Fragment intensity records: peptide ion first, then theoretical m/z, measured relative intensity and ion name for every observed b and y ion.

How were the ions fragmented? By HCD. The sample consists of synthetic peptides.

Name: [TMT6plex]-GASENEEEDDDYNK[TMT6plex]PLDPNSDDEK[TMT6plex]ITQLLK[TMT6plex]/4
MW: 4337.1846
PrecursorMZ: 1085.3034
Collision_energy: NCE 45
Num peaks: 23
287.192 43 b1
358.229 44 b2
376.276 100 y1
445.261 33 b3
489.360 53 y2
574.303 48 b4
602.444 29 y3
651.450 11 y7++
688.346 42 b5
715.971 16 y8++
730.502 16 y4
773.484 10 y9++
817.389 46 b6
831.550 42 y5
946.432 37 b7
980.062 28 y13++
1027.963 8 b14++
1075.474 17 b8
1076.490 7 b15++
1190.501 35 b9
1305.528 23 b10
1420.555 28 b11
1697.661 10 b13

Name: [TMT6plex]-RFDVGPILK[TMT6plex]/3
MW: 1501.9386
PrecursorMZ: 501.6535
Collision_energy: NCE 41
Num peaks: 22
193.639 8 b1++
267.173 3 b2++
324.687 100 b3++
374.221 3 b4++
376.276 47 y1
386.271 5 b1
402.732 15 b5++
451.258 25 b6++
489.360 61 y2
507.800 7 b7++
533.340 2 b2
564.342 2 b8++
602.444 16 y3
648.367 17 b3
699.497 7 y4
747.435 4 b4
756.518 7 y5
804.457 14 b5
855.586 4 y6
901.509 2 b6
1014.593 3 b7
1127.677 2 b8

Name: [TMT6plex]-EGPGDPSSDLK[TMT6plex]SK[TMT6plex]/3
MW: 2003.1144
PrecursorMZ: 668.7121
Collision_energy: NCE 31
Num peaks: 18
359.213 10 b1
376.276 2 y1
410.786 2 y3++
416.234 4 b2
463.308 4 y2
467.328 38 y4++
524.842 2 y5++
568.358 2 y6++
611.874 1 y7++
660.400 100 y8++
685.335 63 b5
771.414 4 b11++
794.951 4 y11++
814.930 2 b12++
820.566 1 y3
823.462 10 y12++
1071.479 12 b9
1319.793 1 y8

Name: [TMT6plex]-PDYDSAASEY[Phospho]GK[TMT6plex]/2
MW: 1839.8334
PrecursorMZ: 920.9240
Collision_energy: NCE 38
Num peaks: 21
376.276 23 y1
433.297 26 y2
442.250 100 b2
605.313 14 b3
676.327 19 y3
720.340 76 b4
805.369 6 y4
807.372 17 b5
878.409 23 b6
892.401 24 y5
949.446 23 b7
963.439 18 y6
1034.476 9 y7
1036.479 9 b8
1121.508 27 y8
1165.521 10 b9
1236.535 5 y9
1399.598 11 y10
1408.551 3 b10
1465.572 2 b11
1514.625 2 y11

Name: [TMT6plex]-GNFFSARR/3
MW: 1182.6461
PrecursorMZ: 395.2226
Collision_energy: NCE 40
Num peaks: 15
175.119 65 y1
201.632 2 y3++
245.148 3 y4++
287.192 32 b1
318.682 3 y5++
331.220 1 y2
392.217 3 y6++
401.235 100 b2
449.238 2 y7++
489.289 7 y4
548.303 23 b3
636.358 3 y5
695.371 3 b4
782.403 2 b5
783.426 1 y6

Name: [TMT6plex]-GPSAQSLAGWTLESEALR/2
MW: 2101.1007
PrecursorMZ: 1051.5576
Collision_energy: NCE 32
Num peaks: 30
175.119 83 y1
287.192 81 b1
288.203 12 y2
359.240 69 y3
384.244 6 b2
471.276 46 b3
488.283 12 y4
542.314 66 b4
575.315 100 y5
670.372 78 b5
704.357 18 y6
757.404 55 b6
817.441 21 y7
870.488 83 b7
908.465 30 y17++
918.489 35 y8
941.525 84 b8
998.547 41 b9
1104.568 19 y9
1161.590 63 y10
1184.626 34 b10
1232.627 59 y11
1285.674 14 b11
1345.711 15 y12
1398.758 11 b12
1432.743 34 y13
1527.800 23 b13
1560.802 20 y14
1815.924 10 y17
1927.996 6 b17

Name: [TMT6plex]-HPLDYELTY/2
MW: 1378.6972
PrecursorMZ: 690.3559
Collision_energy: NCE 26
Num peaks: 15
182.081 7 y1
283.129 24 y2
346.700 11 b4++
367.229 17 b1
396.213 2 y3
428.232 12 b5++
492.753 100 b6++
549.295 34 b7++
577.366 8 b3
599.819 15 b8++
692.393 21 b4
855.456 10 b5
984.499 46 b6
1097.583 24 b7
1198.631 2 b8

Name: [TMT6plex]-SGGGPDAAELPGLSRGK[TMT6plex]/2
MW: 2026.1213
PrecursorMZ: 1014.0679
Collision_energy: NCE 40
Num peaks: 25
317.202 28 b1
374.224 18 b2
376.276 31 y1
431.245 20 b3
433.297 23 y2
488.267 19 b4
528.840 6 y8++
589.398 5 y3
664.398 15 y11++
676.430 6 y4
700.346 100 b6
770.438 6 y13++
771.383 19 b7
789.514 3 y5
798.949 3 y14++
842.421 24 b8
846.536 5 y6
971.463 54 b9
1056.673 31 y8
1084.547 22 b10
1185.715 9 y9
1256.752 13 y10
1327.790 61 y11
1539.869 7 y13
1710.934 5 y16

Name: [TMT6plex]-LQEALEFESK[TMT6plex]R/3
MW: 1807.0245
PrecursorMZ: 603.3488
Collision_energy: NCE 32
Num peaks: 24
175.119 30 y1
266.692 2 y2++
310.208 47 y3++
343.254 21 b1
374.729 9 y4++
448.264 100 y5++
471.313 13 b2
512.785 6 y6++
569.327 9 y7++
600.355 34 b3
604.845 40 y8++
619.409 4 y3
669.367 17 y9++
671.393 43 b4
733.396 55 y10++
748.451 4 y4
784.477 28 b5
817.464 45 b10++
895.520 6 y5
913.519 66 b6
1024.562 9 y6
1060.588 9 b7
1189.630 13 b8
1208.684 4 y8

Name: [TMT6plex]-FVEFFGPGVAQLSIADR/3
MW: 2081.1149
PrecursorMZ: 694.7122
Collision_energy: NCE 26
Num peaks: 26
175.119 13 y1
290.146 8 y2
361.183 18 y3
377.239 3 b1
401.725 4 y7++
437.243 5 y8++
474.267 15 y4
476.307 5 b2
486.777 3 y9++
561.299 61 y5
563.814 87 y11++
592.325 36 y12++
665.859 6 y13++
674.383 48 y6
752.418 53 b4
802.442 61 y7
873.479 100 y8
899.486 66 b5
956.508 99 b6
972.547 10 y9
1029.569 14 y10
1110.582 36 b8
1126.621 16 y11
1183.643 12 y12
1209.651 15 b9
1280.688 6 b10